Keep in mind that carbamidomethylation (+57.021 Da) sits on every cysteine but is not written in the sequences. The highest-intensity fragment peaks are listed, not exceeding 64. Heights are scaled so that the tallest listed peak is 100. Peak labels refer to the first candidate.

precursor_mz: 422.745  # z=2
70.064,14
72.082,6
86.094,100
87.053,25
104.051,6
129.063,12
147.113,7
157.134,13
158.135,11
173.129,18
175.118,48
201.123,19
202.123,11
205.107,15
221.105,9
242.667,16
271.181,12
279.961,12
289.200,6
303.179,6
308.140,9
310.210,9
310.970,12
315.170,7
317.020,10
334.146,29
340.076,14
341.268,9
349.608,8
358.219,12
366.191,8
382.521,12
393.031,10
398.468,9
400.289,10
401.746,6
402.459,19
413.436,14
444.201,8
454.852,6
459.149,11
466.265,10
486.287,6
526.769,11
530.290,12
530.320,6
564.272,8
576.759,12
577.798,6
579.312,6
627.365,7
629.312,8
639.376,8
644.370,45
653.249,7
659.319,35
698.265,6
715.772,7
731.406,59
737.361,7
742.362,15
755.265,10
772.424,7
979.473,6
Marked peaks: 175.118: y1, 530.320: y4, 644.370: y5, 731.406: y6, 201.123: b2, 315.170: b3, 444.201: b4, 271.181: y2-NH3, 173.129: a2, 86.094: imm(L/I)
Best candidate: ISNEILR
Confidence: fairly confident
Formula: C36H65N11O12
Order not fixed by the main ion series: none

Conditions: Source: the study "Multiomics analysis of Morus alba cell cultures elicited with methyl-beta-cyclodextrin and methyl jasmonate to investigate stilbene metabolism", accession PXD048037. The sample derives from Morus alba. Conditions of this sample: material: suspension culture cells; extract: total protein, phenol extraction, tryptic digest. Protein digestion was performed with trypsin. MS2 spectra: CID, acquired on 6550 iFunnel Q-TOF LC/MS.